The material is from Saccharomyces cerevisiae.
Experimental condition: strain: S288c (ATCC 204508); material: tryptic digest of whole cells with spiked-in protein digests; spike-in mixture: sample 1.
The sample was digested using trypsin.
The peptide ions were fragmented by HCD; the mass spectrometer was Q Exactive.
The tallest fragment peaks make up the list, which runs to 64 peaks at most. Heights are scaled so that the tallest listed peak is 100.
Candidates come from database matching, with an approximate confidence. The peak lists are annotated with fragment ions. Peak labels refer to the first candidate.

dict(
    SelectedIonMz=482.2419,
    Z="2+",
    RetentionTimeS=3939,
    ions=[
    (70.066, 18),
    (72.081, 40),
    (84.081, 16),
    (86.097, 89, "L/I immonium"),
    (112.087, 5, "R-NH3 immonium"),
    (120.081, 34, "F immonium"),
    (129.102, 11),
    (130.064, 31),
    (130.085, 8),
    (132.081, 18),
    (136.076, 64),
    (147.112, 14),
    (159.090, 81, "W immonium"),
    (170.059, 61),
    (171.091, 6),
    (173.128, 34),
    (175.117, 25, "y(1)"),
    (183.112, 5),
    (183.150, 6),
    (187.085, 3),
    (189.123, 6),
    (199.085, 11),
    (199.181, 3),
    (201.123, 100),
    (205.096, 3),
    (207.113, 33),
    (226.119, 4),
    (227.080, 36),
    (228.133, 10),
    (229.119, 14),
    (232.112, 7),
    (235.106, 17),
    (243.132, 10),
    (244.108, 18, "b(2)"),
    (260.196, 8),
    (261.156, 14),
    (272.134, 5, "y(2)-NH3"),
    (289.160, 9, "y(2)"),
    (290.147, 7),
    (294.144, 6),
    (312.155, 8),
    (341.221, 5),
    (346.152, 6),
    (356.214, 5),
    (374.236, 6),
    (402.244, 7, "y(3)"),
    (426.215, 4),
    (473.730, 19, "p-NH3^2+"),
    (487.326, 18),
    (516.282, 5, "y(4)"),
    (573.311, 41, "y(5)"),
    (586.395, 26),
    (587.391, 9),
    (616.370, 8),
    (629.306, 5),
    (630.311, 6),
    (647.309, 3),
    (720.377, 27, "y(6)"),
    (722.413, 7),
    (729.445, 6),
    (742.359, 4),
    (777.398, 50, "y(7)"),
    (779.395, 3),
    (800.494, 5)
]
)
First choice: WGFGNLNR (almost certain)
Mods: none
Formula: C44H62N14O11
Share of listed intensity explained: 35%
Bonds covered: 7 of 7
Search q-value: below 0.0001
Source protein: Importin beta SMX1 (SXM1, Q04175)
Location: 258-265
Neutral mass: 962.469 Da
Order not fixed by the main ion series: none